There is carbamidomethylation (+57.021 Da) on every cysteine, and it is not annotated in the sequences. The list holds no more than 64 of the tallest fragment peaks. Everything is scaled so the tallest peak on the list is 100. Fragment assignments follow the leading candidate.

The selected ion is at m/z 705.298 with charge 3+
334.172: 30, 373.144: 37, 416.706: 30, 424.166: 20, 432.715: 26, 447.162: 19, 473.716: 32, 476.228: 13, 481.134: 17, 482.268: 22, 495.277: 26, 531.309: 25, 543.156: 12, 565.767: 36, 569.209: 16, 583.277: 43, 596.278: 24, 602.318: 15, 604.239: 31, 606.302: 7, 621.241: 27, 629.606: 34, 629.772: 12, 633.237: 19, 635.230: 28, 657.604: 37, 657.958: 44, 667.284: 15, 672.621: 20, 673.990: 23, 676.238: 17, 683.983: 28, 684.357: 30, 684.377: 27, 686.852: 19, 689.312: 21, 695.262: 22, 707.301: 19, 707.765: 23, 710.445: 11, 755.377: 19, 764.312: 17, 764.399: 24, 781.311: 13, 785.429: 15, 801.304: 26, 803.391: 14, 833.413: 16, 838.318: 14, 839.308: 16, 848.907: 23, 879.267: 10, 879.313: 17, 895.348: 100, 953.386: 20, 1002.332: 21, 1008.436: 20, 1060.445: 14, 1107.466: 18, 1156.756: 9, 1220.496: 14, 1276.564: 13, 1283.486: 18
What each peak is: 781.311 y6; 838.318 y7; 895.348 y8; 1008.436 y9; 1283.486 y11; 684.377 b7; 473.716 b9++; 1276.564 b12; 667.284 b13++; 635.230 y5-NH3; 633.237 y11-H2O++; 334.172 b7-NH3++; 629.772 b12-H2O++
What it could be:
  KAVNDGVM[Oxidation]DCLGGEDEM[Oxidation]NK, probability 90%
Modifications: oxidation on M8 and oxidation on M17
Chemical formula: C82H136N24O35S3
Explained intensity: 24%
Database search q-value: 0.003
Source protein: trypsin (CFI, A0A673W3Y2)
Protein positions: 346-364
Precursor neutral mass: 2112.872 Da
Stretches of unproven order: K1-V7, E14-K19

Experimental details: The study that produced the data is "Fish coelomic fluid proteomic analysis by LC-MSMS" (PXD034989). Digest: trypsin. The mass spectrometer used for acquisition was timsTOF Pro.